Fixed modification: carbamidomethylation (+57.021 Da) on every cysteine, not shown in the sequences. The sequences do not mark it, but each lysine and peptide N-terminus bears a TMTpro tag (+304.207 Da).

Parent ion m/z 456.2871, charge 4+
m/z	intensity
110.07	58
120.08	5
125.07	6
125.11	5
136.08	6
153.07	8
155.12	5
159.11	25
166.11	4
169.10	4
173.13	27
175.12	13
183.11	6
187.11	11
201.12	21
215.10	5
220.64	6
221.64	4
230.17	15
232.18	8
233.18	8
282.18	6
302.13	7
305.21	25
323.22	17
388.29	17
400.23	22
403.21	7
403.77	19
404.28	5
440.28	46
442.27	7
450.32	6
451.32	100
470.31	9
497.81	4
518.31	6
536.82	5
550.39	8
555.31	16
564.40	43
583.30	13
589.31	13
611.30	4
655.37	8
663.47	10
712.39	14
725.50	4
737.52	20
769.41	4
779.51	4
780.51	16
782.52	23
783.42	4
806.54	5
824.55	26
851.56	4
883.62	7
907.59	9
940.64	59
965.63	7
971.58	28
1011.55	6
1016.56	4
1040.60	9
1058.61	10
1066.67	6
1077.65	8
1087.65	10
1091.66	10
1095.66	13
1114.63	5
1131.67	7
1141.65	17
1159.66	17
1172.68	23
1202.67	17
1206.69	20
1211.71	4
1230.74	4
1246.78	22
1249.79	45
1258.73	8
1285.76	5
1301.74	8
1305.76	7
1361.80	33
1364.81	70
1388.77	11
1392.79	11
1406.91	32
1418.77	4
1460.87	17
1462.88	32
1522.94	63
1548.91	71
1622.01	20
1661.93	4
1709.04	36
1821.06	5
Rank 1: KSM[+15.9949]STVIK 0.50 / KSM[+15.9949]STVLK 0.50
Leucine and isoleucine cannot be told apart here.
Precursor neutral mass: 1821.119 Da
Fragment ions (first sequence):
451.32: y(1)
564.40: y(2)
663.47: y(3)
851.56: y(5)
737.52: b(1)
824.55: b(2)
971.58: b(3)
1058.61: b(4)
1159.66: b(5)
1258.73: b(6)
806.54: b(2)-H2O
403.77: b(2)-H2O(2+)
907.59: b(3)-CH4SO
1040.60: b(4)-H2O
1095.66: b(5)-CH4SO
1141.65: b(5)-H2O
1131.67: a(5)
1230.74: a(6)
305.21: intact tag

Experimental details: Biological source: Rattus norvegicus. Experimental condition: material: hippocampus; time: aged (70 weeks old at start); tmt mix: ethanol gavage and water gavage rats; fraction: 18. The peptides result from digestion with trypsin. Source instrument: Q Exactive HF.